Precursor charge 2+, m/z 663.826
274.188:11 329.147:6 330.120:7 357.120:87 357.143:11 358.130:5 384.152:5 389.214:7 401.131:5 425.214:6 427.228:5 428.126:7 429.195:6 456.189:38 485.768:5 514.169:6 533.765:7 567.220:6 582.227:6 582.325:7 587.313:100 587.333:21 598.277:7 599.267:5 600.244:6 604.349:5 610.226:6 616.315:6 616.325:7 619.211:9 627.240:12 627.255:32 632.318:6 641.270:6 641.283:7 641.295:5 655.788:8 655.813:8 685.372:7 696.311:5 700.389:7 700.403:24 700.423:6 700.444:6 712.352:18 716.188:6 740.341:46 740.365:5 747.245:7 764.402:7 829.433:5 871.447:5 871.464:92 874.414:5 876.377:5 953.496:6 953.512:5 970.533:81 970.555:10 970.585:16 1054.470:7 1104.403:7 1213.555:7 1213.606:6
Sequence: IY[Phospho]VGNLPTDVR
Confidence in the match: near certain, 99%
Modified residues: phosphorylation on Y2; Chemical formula: C56H92N15O20P; Bonds covered: 7 of 10; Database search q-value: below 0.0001; Source protein: Serine/arginine-rich splicing factor 9 (SRSF9, Q13242); Residues: 16-26; Species: Homo sapiens; Residues whose order the peaks leave open: G4-N5, P7-T8, V10-R11
Marked peaks:
| m/z | ion |
|---|---|
| 274.188 | y2 |
| 389.214 | y3 |
| 587.313 | y5 |
| 700.403 | y6 |
| 871.464 | y8 |
| 970.533 | y9 |
| 485.768 | y9^2 |
| 1213.555 | y10 |
| 357.120 | b2 |
| 456.189 | b3 |
| 627.255 | b5 |
| 740.341 | b6 |
| 427.228 | y8-H2O^2 |
| 953.512 | y9-NH3 |
| 598.277 | y10-H2O^2 |
| 610.226 | b5-NH3 |
| 514.169 | internal Y[Phospho]VGN |

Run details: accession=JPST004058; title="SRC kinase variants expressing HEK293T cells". Species of origin: Homo sapiens. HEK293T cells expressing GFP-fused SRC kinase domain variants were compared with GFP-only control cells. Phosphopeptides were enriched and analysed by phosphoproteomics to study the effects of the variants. Sample details: strain: HEK293T; material: cell lysate; extract: TiO2 phosphopeptide enrichment. Cleaved with trypsin.